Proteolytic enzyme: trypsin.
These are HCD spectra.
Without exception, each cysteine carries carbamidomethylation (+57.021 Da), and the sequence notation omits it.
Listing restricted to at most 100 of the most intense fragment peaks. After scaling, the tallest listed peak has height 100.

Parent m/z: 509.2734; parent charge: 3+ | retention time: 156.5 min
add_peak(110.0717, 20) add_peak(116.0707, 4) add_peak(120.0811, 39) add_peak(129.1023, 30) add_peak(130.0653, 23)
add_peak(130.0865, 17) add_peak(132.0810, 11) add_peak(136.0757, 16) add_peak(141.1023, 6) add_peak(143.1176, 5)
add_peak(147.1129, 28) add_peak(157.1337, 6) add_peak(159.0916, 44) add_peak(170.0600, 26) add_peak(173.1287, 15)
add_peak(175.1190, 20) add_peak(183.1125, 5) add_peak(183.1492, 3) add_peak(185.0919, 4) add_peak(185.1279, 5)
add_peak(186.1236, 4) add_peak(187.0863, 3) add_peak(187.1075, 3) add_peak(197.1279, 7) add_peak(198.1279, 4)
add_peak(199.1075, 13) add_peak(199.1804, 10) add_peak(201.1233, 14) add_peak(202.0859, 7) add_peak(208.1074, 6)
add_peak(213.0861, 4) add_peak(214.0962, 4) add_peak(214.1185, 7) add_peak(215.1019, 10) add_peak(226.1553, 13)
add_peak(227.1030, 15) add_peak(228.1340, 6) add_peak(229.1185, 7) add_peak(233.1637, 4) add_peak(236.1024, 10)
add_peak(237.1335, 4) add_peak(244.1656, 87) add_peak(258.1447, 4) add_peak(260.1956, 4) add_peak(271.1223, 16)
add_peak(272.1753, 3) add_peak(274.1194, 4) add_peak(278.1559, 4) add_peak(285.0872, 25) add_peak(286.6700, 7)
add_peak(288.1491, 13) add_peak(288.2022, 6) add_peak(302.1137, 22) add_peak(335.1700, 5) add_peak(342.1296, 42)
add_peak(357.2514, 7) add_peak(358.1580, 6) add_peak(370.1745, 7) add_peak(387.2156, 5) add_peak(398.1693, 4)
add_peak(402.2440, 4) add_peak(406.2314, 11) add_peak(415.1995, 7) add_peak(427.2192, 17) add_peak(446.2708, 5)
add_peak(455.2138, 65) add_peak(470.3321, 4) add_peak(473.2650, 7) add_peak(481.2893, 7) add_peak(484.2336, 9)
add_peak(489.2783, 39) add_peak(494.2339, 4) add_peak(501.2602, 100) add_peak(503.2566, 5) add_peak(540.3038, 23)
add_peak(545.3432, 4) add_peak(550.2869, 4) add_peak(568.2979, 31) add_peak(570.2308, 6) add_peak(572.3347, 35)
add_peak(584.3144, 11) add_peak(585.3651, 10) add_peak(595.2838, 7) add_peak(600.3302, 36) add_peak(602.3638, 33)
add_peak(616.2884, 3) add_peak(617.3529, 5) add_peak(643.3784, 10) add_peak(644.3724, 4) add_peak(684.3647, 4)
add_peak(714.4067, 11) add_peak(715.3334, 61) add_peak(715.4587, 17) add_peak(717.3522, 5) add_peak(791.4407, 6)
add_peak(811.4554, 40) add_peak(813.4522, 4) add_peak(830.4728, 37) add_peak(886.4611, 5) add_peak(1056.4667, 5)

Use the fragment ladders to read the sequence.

The 3+ precursor ion, m/z 509.2734, has neutral mass 1524.798 Da.

y-ion ladder, read starting at the C-terminus, from H2O plus a proton (19.018):
y1 147.1129: +128.0951 = K
y2 244.1656: +97.0527 = P
y3 357.2514: +113.0858 = L/I
y4 470.3321: +113.0807 = L/I
y5 585.3651: +115.0330 = D
y6 714.4067: +129.0416 = E
y7 811.4554: +97.0487 = P
The gap from the last y ion to the whole peptide (MH+) is 714.35, which corresponds to a gap, left open

b ladder, read from the N-terminal end, beginning with a proton (1.007):
b2 288.1491: +287.1418 = a gap that may be M + R, or T + W (this step gives no order)
b3 387.2156: +99.0665 = V
b4 501.2602: +114.0446 = N
b5 600.3302: +99.0700 = V
b ion 1056.4667: +456.1365 = a gap, left open

Given the precursor mass, the b ion at 600.3302 and the y ion at 811.4554 break bonds that are 115.03 apart: D

Sequence with mass gaps: (287.1418 Da)VNVDPEDLLPK. Each L may be isoleucine.

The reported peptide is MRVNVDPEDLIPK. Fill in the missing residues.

The gap of 287.1418 is MR, calculated 287.142.
Its calculated mass is 1524.797 Da, and the precursor gives 1524.798.

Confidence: very strong
Fragment matches: 129.1023 -> y1-H2O, 130.0865 -> y1-NH3, 147.1129 -> y1, 226.1553 -> y2-H2O, 244.1656 -> y2, 271.1223 -> b2-NH3, 288.1491 -> b2, 342.1296 -> int DPE, 357.2514 -> y3, 358.1580 -> int EDL, 387.2156 -> b3, 406.2314 -> y7 2+, 455.2138 -> int PEDL, 470.3321 -> y4, 473.2650 -> a4, 484.2336 -> b4-NH3, 501.2602 -> b4, 568.2979 -> int PEDLI, 572.3347 -> a5, 585.3651 -> y5, 600.3302 -> b5, 714.4067 -> y6, 811.4554 -> y7, 1056.4667 -> b9